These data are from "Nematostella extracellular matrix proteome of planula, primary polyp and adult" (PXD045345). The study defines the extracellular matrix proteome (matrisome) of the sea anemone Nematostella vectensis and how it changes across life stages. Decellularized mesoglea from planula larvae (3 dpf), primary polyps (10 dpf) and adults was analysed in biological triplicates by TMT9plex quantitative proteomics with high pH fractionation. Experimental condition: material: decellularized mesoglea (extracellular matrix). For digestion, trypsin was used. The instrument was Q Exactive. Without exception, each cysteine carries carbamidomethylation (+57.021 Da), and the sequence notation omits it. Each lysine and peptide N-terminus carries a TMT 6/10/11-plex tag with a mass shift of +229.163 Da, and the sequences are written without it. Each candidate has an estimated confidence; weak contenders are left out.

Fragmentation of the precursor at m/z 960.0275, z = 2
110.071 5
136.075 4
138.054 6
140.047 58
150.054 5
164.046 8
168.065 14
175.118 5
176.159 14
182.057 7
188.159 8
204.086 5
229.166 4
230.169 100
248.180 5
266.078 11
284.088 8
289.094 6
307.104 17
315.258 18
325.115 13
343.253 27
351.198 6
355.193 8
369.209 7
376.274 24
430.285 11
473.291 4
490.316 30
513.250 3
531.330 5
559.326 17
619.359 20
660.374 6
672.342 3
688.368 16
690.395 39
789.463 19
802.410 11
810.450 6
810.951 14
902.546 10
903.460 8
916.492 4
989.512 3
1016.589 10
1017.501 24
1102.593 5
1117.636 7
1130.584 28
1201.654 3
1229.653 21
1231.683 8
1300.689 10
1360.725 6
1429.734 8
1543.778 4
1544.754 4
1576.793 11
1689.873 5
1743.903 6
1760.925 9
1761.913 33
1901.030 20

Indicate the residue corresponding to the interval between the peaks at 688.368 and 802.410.
The gap is 114.042, which matches asparagine (N), residue mass 114.043.

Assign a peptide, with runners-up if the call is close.
LSEENTNLVAENK, 99%

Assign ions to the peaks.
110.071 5 ?
136.075 4 ?
138.054 6 ?
140.047 58 ?
150.054 5 ?
164.046 8 ?
168.065 14 ?
175.118 5 ?
176.159 14 ?
182.057 7 ?
188.159 8 ?
204.086 5 ?
229.166 4 ?
230.169 100 tag ion
248.180 5 ?
266.078 11 ?
284.088 8 ?
289.094 6 ?
307.104 17 ?
315.258 18 a1+
325.115 13 ?
343.253 27 b1+
351.198 6 ?
355.193 8 ?
369.209 7 ?
376.274 24 y1+
430.285 11 b2+
473.291 4 y2-NH3+
490.316 30 y2+
513.250 3 ?
531.330 5 a3+
559.326 17 b3+
619.359 20 y3+
660.374 6 a4+
672.342 3 ?
688.368 16 b4+
690.395 39 y4+
789.463 19 y5+
802.410 11 b5+
810.450 6 ?
810.951 14 ?
902.546 10 y6+
903.460 8 b6+
916.492 4 ?
989.512 3 a7+
1016.589 10 y7+
1017.501 24 b7+
1102.593 5 a8+
1117.636 7 y8+
1130.584 28 b8+
1201.654 3 a9+
1229.653 21 b9+
1231.683 8 y9+
1300.689 10 b10+
1360.725 6 y10+
1429.734 8 b11+
1543.778 4 b12+
1544.754 4 ?
1576.793 11 y12+
1689.873 5 ?
1743.903 6 ?
1760.925 9 ?
1761.913 33 ?
1901.030 20 ?